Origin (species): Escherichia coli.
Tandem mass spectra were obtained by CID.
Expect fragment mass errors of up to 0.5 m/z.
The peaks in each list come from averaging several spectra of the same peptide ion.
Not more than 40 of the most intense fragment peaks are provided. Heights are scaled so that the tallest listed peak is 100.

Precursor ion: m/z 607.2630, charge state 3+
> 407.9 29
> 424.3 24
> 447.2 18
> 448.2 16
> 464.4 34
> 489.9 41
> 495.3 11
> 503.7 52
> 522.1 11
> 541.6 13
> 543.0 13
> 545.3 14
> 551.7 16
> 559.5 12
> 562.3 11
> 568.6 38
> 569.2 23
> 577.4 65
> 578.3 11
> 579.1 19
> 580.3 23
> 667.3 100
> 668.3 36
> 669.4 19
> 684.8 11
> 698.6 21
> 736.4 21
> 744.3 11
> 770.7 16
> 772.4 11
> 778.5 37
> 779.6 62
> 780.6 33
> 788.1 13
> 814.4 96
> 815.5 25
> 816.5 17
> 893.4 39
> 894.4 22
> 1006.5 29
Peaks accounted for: 424.3 -> y3 +YNK, 814.4 -> y6 +M[+15.9949]GW, 407.9 -> y6^2, 464.4 -> y7^2 +I, 522.1 -> y8^2 +D, 779.6 -> y12^2, 778.5 -> b6, 893.4 -> b7 +D, 447.2 -> b7^2, 1006.5 -> b8 +I, 503.7 -> b8^2, 577.4 -> b9^2 +M[+15.9949], 667.3 -> y5 or y10^2, 815.5 -> y6 13C, 894.4 -> b7 13C
Candidate: DFSHYQDIM[+15.9949]GWYNK (firm)
Calculated mass: 1818.7672 Da | Backbone bonds with an ion: 6 of 13